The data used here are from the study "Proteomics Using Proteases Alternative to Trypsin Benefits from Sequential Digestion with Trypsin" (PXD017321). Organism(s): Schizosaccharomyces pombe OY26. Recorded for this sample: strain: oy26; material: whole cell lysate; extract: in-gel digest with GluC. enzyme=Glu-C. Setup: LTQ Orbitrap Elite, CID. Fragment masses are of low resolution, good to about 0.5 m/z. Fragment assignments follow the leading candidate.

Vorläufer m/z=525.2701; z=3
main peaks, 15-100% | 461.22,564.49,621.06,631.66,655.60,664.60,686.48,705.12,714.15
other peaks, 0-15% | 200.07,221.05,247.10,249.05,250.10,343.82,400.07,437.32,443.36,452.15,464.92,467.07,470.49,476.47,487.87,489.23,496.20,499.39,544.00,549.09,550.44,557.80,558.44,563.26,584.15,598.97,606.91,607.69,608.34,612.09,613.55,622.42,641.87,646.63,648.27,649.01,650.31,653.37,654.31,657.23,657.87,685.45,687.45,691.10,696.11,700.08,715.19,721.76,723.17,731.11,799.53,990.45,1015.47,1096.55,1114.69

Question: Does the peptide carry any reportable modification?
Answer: Yes. The peptide carries the following: acetylation on the N-terminus.

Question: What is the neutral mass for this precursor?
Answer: Neutral mass = 3 × (m/z − 1.00728) = 1572.788 Da.

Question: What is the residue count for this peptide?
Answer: Peptide length = 14 residues.

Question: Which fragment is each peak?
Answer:
y2 247.10
y8++ 461.22
y11++ 631.66
y13++ 731.11
b6 653.37
b9 990.45
b10++ 564.49
b11++ 621.06
b12++ 664.60
b12+++ 443.36
b13++ 714.15
y11-H2O++ 622.42
y12-H2O++ 686.48
b12-H2O++ 655.60
b13-H2O++ 705.12
b6 13C 654.31

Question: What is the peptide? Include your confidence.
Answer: (ac)-AAQPKDLSHHLSVE
Conf.: very high
Other possibilities: n/a

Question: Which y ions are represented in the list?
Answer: y2, y8, y11 and y13.